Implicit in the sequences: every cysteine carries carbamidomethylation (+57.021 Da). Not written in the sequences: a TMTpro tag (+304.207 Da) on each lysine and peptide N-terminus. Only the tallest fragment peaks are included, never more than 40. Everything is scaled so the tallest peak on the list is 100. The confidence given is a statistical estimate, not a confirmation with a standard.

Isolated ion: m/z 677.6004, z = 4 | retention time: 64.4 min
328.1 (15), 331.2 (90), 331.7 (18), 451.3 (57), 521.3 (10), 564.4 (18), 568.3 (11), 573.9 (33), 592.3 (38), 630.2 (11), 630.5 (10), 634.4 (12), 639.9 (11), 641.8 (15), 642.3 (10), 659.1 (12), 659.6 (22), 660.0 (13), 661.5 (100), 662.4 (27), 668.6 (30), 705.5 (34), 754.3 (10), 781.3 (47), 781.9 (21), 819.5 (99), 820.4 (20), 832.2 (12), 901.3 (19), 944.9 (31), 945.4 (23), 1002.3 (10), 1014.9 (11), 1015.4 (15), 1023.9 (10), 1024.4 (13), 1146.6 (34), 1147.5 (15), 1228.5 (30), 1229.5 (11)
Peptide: SEALNPETPEAESEEEPIK
Probability correct: 0.99
Alternative assignments: n/a
Modified residues: only the fixed ones | Molecular formula: C104[13C]14H189N23[15N]4O44 | Calculated mass: 2706.3733 Da | Error: -0.3 ppm | Matched intensity: 73% | Cleavages seen: 10 of 18 | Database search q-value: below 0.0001 | Protein's organism: Streptomyces formicae | Precursor neutral mass: 2706.372 Da | Residues whose order the peaks leave open: S1-E2, P6-E7, P9-E10, A11-E12, S13-E16, P17-I18
Peak annotations: 451.3 (y1), 661.5 (y3), 331.2 (y3++), 568.3 (y7++), 668.6 (y9++), 781.3 (y11++), 832.2 (y12++), 944.9 (y14++), 1002.3 (y15++), 521.3 (b2), 592.3 (b3), 705.5 (b4), 819.5 (b5), 1146.6 (b8), 573.9 (b8++), 1024.4 (b16++), 659.6 (y9-H2O++), 564.4 (y2 or a3), 662.4 (y3 iso1), 820.4 (b5 iso1), 1147.5 (b8 iso1)

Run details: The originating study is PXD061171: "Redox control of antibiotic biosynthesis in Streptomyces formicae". Material from Streptomyces formicae was analysed. Proteins were proteolysed with trypsin. How were the spectra acquired? On Orbitrap Eclipse, using CID. Fragments were measured at unit resolution, so match them within 0.5 m/z.